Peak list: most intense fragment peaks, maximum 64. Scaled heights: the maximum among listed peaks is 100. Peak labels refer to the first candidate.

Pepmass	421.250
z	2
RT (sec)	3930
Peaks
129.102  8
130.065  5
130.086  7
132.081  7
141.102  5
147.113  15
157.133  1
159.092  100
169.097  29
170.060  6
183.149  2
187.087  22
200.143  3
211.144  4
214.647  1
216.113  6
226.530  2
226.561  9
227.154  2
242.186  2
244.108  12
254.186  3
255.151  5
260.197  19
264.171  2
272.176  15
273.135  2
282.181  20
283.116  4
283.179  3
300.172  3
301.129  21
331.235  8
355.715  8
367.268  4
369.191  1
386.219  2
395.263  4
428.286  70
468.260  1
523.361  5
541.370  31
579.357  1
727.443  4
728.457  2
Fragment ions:
129.102,y(1)-H2O
130.086,y(1)-NH3
141.102,int PA-CO
147.113,y(1)
159.092,Imm-W
169.097,int PA
183.149,int LP-CO
211.144,int LP
214.647,y(4) 2+
216.113,int GW-CO
242.186,y(2)-H2O
244.108,int GW
260.197,y(2)
272.176,int WL-CO
273.135,a(3)
282.181,int LPA
283.116,b(3)-H2O
300.172,int WL
301.129,b(3)
331.235,y(3)
355.715,y(6)-NH3 2+
395.263,int LPAI
428.286,y(4)
468.260,int WLPA
541.370,y(5)
727.443,y(6)
Peptide: GGWLPAIK, low or GGWIPAIK, low
The I/L forms fit the peaks equally well.

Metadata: Organism of origin: Fervidobacterium pennivorans DSM 9078. Sample conditions: strain: DSM 9078; genome: CP003260. Proteolysis was carried out with trypsin. The measurements were made on Orbitrap Exploris 480.